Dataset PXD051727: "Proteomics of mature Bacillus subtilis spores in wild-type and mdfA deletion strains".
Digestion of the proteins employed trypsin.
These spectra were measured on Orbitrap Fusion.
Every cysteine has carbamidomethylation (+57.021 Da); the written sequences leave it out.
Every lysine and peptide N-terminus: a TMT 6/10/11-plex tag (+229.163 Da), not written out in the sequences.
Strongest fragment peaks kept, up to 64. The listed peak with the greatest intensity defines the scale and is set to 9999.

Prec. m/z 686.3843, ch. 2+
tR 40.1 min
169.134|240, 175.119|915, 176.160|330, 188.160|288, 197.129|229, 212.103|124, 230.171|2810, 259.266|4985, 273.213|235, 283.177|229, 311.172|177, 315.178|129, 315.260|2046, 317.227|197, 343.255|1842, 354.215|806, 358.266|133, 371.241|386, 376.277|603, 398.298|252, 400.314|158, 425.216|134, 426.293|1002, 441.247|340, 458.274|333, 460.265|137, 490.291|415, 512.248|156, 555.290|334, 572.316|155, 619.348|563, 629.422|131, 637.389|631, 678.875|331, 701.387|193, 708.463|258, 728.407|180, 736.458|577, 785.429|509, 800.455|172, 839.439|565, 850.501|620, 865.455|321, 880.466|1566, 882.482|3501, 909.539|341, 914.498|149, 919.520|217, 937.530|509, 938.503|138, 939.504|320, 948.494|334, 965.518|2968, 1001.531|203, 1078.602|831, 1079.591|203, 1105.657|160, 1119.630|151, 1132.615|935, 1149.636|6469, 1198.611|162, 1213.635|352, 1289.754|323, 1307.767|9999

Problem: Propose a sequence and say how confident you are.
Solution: LM(ox)PGGVNSPVR
Assignment confidence: almost certain
Alternative assignments: nothing close

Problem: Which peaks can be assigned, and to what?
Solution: 175.119 [y1] | 212.103 [internal PGG] | 230.171 [intact tag] | 311.172 [internal PGGV] | 315.260 [a1] | 343.255 [b1] | 354.215 [y3-NH3] | 371.241 [y3] | 425.216 [internal PGGVN] | 426.293 [b2-CH4SO] | 441.247 [y4-NH3] | 458.274 [y4] | 490.291 [b2] | 512.248 [internal PGGVNS] | 555.290 [y5-NH3] | 572.316 [y5] | 637.389 [b5-CH4SO] | 701.387 [b5] | 728.407 [y7] | 736.458 [b6-CH4SO] | 785.429 [y8] | 800.455 [b6] | 850.501 [b7-CH4SO] | 865.455 [y9-NH3] | 882.482 [y9] | 914.498 [b7] | 937.530 [b8-CH4SO] | 965.518 [y10-CH4SO] | 1001.531 [b8]

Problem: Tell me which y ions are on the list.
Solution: y1, y3, y4, y5, y7, y8 and y9.